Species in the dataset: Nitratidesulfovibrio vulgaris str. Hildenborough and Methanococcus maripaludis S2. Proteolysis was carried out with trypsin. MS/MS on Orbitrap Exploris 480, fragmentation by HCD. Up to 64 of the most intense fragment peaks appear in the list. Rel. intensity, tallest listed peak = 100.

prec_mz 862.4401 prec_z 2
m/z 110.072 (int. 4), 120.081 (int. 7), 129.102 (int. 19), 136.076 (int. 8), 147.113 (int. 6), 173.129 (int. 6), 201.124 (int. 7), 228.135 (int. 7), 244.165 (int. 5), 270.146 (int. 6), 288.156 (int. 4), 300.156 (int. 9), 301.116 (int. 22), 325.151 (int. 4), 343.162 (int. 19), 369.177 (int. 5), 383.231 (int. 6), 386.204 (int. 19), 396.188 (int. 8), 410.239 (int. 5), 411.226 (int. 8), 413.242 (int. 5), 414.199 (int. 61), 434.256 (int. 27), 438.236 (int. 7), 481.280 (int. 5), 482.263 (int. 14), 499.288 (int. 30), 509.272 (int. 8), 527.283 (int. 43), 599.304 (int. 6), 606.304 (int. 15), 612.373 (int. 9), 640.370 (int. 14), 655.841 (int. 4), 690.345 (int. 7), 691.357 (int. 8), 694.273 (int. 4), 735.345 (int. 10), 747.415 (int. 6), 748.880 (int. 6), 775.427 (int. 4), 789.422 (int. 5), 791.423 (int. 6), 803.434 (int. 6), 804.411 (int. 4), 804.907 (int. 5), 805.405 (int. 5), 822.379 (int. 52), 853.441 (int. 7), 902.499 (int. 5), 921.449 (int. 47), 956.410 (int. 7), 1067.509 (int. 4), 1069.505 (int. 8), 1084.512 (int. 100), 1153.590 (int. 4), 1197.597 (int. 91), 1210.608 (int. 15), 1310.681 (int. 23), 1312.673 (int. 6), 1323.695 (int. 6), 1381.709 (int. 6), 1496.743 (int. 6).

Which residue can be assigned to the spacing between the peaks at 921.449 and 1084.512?
The residue matching the gap of 163.063 is tyrosine (Y), residue mass 163.063.

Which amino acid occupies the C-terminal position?
Residue: lysine (K).

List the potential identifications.
GGIDAIIYVSEGDMRK (confidence 99%)

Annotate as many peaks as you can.
y1	147.11
y3	434.26
y5	606.30
y6	735.35
y7	822.38
y8	921.45
y9	1084.51
y10	1197.60
y10²⁺	599.30
y11	1310.68
y11²⁺	655.84
y12	1381.71
y12²⁺	691.36
y13	1496.74
y13²⁺	748.88
b3	228.14
b4	343.16
b5	414.20
b6	527.28
b7	640.37
b8	803.43
b9	902.50
y1-H2O	129.10
b4-H2O	325.15
b5-H2O	396.19
b6-H2O	509.27
a5	386.20
a6	499.29
a7	612.37
precursor-H2O²⁺	853.44
int IDA	300.16
int IDAI	413.24
immonium Y	136.08
Further peaks fit a co-eluting peptide: TVSIIGGTGYTGSELLR [z=2] - b2 201.12, b3 288.16, y11 1153.59, y12 1210.61, y13 1323.70